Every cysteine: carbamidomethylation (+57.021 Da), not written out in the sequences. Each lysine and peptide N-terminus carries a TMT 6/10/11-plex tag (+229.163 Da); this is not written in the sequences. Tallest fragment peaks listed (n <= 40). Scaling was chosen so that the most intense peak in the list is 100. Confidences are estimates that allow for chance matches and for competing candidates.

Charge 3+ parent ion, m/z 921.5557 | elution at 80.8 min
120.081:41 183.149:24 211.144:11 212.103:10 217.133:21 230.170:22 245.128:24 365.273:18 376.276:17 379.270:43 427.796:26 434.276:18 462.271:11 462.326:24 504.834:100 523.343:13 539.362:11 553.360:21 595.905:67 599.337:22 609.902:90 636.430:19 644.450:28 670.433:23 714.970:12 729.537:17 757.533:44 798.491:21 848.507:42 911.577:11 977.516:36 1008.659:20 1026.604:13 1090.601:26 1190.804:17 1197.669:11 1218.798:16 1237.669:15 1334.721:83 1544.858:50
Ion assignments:
F immonium: 120.08
int(LP-CO): 183.15
int(LP): 211.14
int(PF-CO): 217.13
cleaved tag: 230.17
int(PF): 245.13
b(3)++: 379.27
b(4)++: 427.80
int(PPGPI): 462.27
b(6)++: 504.83
b(7)++: 553.36
b(8)++: 609.90
b(2): 644.45
b(10)++: 714.97
a(3): 729.54
b(3): 757.53
y(8): 977.52
b(6): 1008.66
y(9): 1090.60
a(8): 1190.80
b(8): 1218.80
y(10): 1237.67
y(11): 1334.72
y(13): 1544.86
Putative peptide: GKLPPGPIPLPFIGNYLQLNR (prob. 99%)
Modified residues: only the fixed ones; Formula: C126[13C]8H214N30[15N]2O30; Mass error: +1.4 ppm; Matched intensity: 70%; Backbone bonds with an ion: 10 of 20; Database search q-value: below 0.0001; Neutral mass: 2761.645 Da; Stretches of unproven order: G1-K2, P5-G6, P9-L10, G14-R21
Apparently also in the isolation window: LVIDQIDNGFFSPNQPDLFK (3+, m/z 922.50): y(1) 376.28, y(2) 523.34, y(3) 636.43, b(4) 670.43, b(5) 798.49, y(5) 848.51, b(6) 911.58, b(7) 1026.60, b(9) 1197.67

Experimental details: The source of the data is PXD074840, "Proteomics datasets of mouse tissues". In terms of species, the sample is from Mus musculus. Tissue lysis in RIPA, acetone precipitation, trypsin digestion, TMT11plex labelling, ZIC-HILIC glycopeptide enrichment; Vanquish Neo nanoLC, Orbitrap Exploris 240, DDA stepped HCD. Conditions of this sample: strain: C57BL/6N; sex: male and female mixed in TMT set. Proteins were digested with trypsin. Acquisition details: instrument Orbitrap Exploris 240, fragmentation HCD.